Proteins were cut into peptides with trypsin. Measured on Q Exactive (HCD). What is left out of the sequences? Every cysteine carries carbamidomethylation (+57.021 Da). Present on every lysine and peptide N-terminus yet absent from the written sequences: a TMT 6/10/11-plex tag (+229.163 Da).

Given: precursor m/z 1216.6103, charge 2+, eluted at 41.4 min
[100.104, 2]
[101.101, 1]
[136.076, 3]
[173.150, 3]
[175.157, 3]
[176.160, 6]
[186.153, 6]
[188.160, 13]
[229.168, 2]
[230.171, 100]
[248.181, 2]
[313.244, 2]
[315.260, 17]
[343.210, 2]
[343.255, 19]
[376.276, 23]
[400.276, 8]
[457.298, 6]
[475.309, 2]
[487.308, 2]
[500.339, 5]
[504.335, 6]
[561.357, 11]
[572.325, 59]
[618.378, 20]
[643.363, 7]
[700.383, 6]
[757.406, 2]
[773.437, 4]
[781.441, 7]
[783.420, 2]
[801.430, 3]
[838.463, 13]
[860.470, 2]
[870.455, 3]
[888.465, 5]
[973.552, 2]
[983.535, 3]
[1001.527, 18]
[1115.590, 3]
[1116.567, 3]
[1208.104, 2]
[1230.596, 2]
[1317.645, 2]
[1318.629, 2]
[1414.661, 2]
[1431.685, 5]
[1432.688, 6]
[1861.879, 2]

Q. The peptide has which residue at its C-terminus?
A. Lysine, written K.

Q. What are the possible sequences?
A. IGGDAGTSLNSNDYGYGGQK (prob. 99%)

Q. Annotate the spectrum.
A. 136.076 is Y immonium, 230.171 is whole tag, 315.260 is a1, 343.255 is b1, 376.276 is y1, 400.276 is b2, 457.298 is b3, 487.308 is y2-17, 504.335 is y2, 561.357 is y3, 572.325 is b4, 618.378 is y4, 643.363 is b5, 700.383 is b6, 773.437 is a7, 781.441 is y5, 783.420 is b7-18, 801.430 is b7, 838.463 is y6, 860.470 is a8, 870.455 is b8-18, 888.465 is b8, 983.535 is b9-18, 1115.590 is b10, 1208.104 is p-17(2+), 1230.596 is y9, 1414.661 is b13-17, 1431.685 is b13, 1432.688 is b13 isotope

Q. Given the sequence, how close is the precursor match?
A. The calculated value is m/z 1216.6083, and the resulting error is +1.6 ppm.